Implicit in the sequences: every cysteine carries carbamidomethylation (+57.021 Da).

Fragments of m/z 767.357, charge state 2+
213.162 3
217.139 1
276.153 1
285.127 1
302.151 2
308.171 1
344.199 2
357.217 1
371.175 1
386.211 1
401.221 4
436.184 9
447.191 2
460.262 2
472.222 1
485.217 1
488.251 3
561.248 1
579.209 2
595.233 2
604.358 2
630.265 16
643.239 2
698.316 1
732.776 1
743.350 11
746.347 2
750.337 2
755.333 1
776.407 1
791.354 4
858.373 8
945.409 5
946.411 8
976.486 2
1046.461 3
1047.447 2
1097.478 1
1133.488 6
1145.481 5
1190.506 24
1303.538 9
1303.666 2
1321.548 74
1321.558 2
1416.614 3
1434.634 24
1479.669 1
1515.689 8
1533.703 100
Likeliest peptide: VLMGSTSDLGHCEK - almost certain, 99%
Mods: only the fixed ones
Bond coverage: 11 of 13
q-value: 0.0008
Source protein: Bifunctional phosphoribosylaminoimidazole carboxylase/phosphoribosylaminoimidazole succinocarboxamide synthetase (PAICS, P22234)
Position in protein: 270-283
Organism: Homo sapiens
Measured neutral mass: 1532.699 Da
Residues the ladder does not order: G10-H11, E13-K14
Identified fragments: 1533.70 precursor, 1321.55 y12, 1190.51 y11, 1434.63 y13, 630.27 y5, 743.35 y6, 1303.54 y12-H2O, 436.18 y3, 858.37 y7, 1133.49 y10, 945.41 y8, 401.22 b4, 791.35 b8, 488.25 b5, 213.16 b2, 1046.46 y9, 1416.61 y13-H2O, 302.15 int. LMG, 344.20 b3, 276.15 y2, 308.17 int. LGH

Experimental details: The specimen is from Homo sapiens. The study asks how hypoxia promotes glycolysis beyond HIF-1-driven transcription of glycolytic enzymes. Rate-limiting glycolytic enzymes were immunoprecipitated from Caco-2 intestinal epithelial cells kept in normoxia or hypoxia (1% O2), and their interactomes were analysed by mass spectrometry. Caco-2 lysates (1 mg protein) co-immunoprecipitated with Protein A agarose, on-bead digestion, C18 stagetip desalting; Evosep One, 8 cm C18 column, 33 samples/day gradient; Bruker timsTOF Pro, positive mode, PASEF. Recorded for this sample: strain: Caco-2; material: cells. Digestion: trypsin. Where isotope peaks gave a fragment's charge, it was converted to its singly charged m/z.